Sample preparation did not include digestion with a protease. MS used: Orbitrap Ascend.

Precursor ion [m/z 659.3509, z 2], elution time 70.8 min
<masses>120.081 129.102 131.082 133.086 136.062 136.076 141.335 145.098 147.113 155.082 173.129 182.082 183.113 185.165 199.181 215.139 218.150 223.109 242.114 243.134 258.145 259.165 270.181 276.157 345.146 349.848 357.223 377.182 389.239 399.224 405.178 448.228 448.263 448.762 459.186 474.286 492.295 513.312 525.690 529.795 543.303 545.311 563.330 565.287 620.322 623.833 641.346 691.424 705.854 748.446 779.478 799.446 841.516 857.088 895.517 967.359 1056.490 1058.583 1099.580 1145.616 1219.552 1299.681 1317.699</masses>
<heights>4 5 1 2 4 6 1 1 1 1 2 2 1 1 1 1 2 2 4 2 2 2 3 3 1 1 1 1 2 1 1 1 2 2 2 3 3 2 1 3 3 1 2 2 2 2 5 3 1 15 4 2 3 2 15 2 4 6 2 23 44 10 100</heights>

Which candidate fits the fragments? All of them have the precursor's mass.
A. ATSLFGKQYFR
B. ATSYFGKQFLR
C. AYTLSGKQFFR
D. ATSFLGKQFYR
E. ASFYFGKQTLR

ATSYFGKQFLR, option B. Match counts for b and y ions: 4 for A, 9 for B, 1 for C, 4 for D and 1 for E.

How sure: secure, 99%
Fragment ions: {"precursor": 1317.699, "y9": 1145.616, "y6": 748.446, "y7": 895.517, "y8": 1058.583, "imm. Y": 136.076, "b3-H2O": 242.114, "imm. F": 120.081, "y8(2+)": 529.795, "y5": 691.424, "y4": 563.330, "y10(2+)": 623.833, "y7(2+)": 448.263, "b4-H2O": 405.178, "a2": 145.098, "b2-H2O": 155.082}